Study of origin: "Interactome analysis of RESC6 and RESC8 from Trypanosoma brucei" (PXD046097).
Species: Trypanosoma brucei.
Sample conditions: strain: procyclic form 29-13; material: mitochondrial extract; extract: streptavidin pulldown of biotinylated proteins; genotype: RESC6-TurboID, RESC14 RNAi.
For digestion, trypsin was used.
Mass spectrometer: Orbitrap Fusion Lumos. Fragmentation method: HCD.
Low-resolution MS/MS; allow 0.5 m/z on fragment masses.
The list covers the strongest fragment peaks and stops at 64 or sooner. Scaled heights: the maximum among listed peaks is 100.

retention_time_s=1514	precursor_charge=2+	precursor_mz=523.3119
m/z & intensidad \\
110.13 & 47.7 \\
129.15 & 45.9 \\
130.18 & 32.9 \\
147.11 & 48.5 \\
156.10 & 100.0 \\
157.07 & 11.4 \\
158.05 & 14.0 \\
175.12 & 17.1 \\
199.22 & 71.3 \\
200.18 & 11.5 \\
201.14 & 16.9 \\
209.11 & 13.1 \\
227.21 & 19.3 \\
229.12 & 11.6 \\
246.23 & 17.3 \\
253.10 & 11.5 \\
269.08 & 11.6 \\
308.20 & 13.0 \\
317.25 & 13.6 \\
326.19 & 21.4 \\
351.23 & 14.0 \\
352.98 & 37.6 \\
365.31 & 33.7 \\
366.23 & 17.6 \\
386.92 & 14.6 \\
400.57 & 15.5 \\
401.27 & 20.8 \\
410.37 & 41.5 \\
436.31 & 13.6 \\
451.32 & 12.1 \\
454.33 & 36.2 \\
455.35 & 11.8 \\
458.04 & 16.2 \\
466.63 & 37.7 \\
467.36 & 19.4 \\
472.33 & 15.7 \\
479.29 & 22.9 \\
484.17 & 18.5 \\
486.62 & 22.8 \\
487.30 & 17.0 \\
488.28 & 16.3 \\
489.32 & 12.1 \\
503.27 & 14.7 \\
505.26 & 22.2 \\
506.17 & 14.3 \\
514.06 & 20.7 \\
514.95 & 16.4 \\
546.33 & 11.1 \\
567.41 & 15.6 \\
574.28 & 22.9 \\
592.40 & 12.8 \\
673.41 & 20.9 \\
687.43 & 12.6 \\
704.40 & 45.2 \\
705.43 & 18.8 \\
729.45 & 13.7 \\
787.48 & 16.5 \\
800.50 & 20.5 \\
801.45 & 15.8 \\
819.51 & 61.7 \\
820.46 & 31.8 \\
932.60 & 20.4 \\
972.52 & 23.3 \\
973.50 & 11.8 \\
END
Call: IIDHIHAVK (prob. 99%)
Mods: none
Formula: C48H80N14O12
Matched intensity: 51%
Backbone bonds with an ion: 8 of 8
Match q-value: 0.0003
Source protein: 30S ribosomal protein S8, putative (Tb10.389.0130, Q388R7)
Location: 262-270
Organism: Trypanosoma brucei
Measured neutral mass: 1044.609 Da
Order not shown by the fragments: none
Ion assignments: 110.13 -> imm. H, 129.15 -> y1-H2O, 147.11 -> y1, 199.22 -> a2, 209.11 -> b2-H2O, 227.21 -> b2, 246.23 -> y2, 317.25 -> y3, 352.98 -> y6++, 365.31 -> b6++, 410.37 -> y7++, 451.32 -> a4, 454.33 -> y4, 455.35 -> y4 isotope, 479.29 -> b4, 567.41 -> y5, 574.28 -> b5-H2O, 592.40 -> b5, 687.43 -> y6-NH3, 704.40 -> y6, 705.43 -> y6 isotope, 729.45 -> b6, 800.50 -> b7, 819.51 -> y7, 820.46 -> y7 isotope, 932.60 -> y8